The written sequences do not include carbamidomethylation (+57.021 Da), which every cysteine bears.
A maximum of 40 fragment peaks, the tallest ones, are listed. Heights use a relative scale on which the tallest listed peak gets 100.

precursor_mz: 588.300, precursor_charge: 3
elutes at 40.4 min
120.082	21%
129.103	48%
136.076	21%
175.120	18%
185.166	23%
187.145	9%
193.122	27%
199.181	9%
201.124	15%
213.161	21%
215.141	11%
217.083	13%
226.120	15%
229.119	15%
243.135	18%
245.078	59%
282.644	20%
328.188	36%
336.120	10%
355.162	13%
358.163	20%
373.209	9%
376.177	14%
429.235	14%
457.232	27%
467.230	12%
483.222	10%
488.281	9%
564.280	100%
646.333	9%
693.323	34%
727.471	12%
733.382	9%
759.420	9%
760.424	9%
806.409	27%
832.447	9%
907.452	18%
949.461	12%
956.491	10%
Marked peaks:
- 136.076: Imm-Y
- 175.120: y1
- 243.135: b4^2
- 282.644: y4^2
- 355.162: PQE internal
- 467.230: y3
- 483.222: PQEQ internal
- 564.280: y4
- 693.323: y5
- 806.409: y6
- 907.452: y7
- 956.491: b8
Possible peptides:
1) MKPQEQLTLEPYER with an M+1 precursor (85%)
Mods: none
Formula: C77H124N20O25S
Bonds covered: 7 of 13
Protein: rRNA 2'-O-methyltransferase fibrillarin (FBL, P22087)
Species: Homo sapiens

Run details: This one is from Homo sapiens. Ion dissociation was performed by HCD.